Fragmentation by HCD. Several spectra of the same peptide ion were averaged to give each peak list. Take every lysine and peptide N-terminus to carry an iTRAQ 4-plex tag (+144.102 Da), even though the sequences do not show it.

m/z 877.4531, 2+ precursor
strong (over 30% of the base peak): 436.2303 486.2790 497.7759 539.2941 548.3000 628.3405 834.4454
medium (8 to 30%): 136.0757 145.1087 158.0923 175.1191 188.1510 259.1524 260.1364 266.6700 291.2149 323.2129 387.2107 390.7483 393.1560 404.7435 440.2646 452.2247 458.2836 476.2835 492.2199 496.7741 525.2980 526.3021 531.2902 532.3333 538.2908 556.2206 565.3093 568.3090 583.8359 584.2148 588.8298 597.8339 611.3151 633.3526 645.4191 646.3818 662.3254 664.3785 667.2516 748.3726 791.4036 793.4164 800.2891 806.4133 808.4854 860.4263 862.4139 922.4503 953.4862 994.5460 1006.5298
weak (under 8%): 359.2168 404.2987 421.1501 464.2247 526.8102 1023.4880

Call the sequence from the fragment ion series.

The 2+ precursor ion, m/z 877.4531, has neutral mass 1752.892 Da.

y series (read from the C-terminus; start 19.018, water plus a proton):
y1 175.1191: +156.1013 = R
y3 452.2247: +277.1056 = a gap that could be N + Y
y4 565.3093: +113.0846 = L/I
y5 664.3785: +99.0692 = V
y6 793.4164: +129.0379 = E
y8 1006.5298: +213.1134 = a gap that could be G + R, or N + V
From the final y ion to the whole peptide (MH+): 747.37 = residues not identified by this step

The b series is read from the N-terminus and starts from a proton (1.007):
b1 259.1524: +258.1451 = N with the terminal +144.10
b2 387.2107: +128.0583 = Q
b3 486.2790: +99.0683 = V
b4 633.3526: +147.0736 = F
b5 748.3726: +115.0200 = D
b6 862.4139: +114.0413 = N

b 862.4139 plus y 793.4164 differs from the neutral mass plus two protons by 99.08 = V

That gives NQVFDNVEVL[gap 277.1056]R; these steps do not settle the rest. Leu and Ile weigh the same, so both are written L.

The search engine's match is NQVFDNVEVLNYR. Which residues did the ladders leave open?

277.1056 = NY (calculated 277.106)
Peptide mass: 1752.892 Da (calculated).

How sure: very high
Fragment matches: 175.1191 y1; 452.2247 y3; 565.3093 y4; 664.3785 y5; 793.4164 y6; 1006.5298 y8; 259.1524 b1; 387.2107 b2; 486.2790 b3; 633.3526 b4; 748.3726 b5; 862.4139 b6; 158.0923 y1-NH3; 359.2168 a2; 458.2836 a3; 136.0757 Imm-Y; 145.1087 intact tag